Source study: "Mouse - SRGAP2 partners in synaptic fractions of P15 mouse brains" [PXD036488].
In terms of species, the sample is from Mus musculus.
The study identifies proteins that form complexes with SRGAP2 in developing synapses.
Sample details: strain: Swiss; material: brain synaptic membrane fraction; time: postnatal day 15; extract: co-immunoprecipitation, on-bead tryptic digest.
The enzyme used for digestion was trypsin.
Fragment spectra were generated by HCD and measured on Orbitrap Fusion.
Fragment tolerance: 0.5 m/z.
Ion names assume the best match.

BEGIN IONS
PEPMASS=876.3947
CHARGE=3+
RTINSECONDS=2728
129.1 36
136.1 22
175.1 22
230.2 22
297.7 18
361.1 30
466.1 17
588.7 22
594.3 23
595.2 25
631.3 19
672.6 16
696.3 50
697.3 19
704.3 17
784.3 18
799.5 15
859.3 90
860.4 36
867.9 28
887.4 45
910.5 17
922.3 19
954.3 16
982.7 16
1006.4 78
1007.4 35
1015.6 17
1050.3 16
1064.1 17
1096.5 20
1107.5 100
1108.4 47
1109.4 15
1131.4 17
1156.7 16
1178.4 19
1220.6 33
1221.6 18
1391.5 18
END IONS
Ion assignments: 136.1 Imm-Y, 175.1 y1, 230.2 b2, 466.1 y3, 595.2 y4, 631.3 b13-H2O++, 696.3 y5, 697.3 y5 isotope, 704.3 b14++, 859.3 y6, 860.4 y6 isotope, 1006.4 y7, 1007.4 y7 isotope, 1107.5 y8, 1108.4 y8 isotope, 1178.4 b12, 1220.6 y9, 1221.6 y9 isotope
Match: TKGTSGSEADDETQLTFYTEQYR
Match confidence: fairly high, 90%
PTMs: none; Chemical formula: C111H167N29O45; Error: -1.8 ppm; Backbone bonds with an ion: 10 of 22; Species: Mus musculus; Measured neutral mass: 2626.162 Da